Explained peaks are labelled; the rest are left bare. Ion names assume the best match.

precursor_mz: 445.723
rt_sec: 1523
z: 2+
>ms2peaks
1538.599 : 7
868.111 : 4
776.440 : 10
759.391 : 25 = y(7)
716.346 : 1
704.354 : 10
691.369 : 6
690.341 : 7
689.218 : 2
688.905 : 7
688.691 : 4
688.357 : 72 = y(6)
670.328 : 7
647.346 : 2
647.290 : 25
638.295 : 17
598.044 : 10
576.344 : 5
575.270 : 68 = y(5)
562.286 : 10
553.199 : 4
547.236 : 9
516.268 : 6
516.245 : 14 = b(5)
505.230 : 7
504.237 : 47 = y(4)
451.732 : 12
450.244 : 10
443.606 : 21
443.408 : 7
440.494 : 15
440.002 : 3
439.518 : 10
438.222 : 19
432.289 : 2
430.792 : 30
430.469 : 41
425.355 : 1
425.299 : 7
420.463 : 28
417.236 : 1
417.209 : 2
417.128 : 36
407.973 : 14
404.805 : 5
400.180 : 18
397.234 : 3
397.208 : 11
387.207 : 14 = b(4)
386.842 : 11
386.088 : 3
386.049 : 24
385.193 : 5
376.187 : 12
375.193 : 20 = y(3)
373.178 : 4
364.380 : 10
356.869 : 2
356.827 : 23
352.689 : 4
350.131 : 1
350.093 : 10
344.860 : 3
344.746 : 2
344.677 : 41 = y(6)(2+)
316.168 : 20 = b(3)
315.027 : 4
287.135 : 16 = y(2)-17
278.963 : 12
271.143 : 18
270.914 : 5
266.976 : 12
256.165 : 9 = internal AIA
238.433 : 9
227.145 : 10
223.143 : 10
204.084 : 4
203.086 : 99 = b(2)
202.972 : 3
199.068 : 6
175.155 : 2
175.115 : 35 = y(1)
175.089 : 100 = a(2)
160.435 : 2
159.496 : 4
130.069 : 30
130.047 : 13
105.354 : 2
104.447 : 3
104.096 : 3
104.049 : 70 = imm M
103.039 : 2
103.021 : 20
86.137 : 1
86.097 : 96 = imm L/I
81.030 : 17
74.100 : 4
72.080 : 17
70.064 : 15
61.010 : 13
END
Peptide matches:
1. MAIAEAER [99%]
PTMs: none
Calculated monoisotopic mass: 889.4328 Da
Share of listed intensity explained: 48%
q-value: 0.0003

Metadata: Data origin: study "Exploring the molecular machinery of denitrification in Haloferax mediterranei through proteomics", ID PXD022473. Source organism: Haloferax mediterranei ATCC 33500. Recorded for this sample: strain: R-4 (ATCC 33500); material: membrane fraction (detergent micelles); genotype: wild type; treatment: anaerobic with 50 mM nitrate (denitrifying); time: 6 days anaerobic incubation; medium: 20% salt water with 0.5% yeast extract; extract: Triton X-100 solubilised membrane proteins; method: reversed-phase peptide LC, positive ESI QTOF, Auto MS/MS. Enzyme: trypsin. The data were collected using CID fragmentation.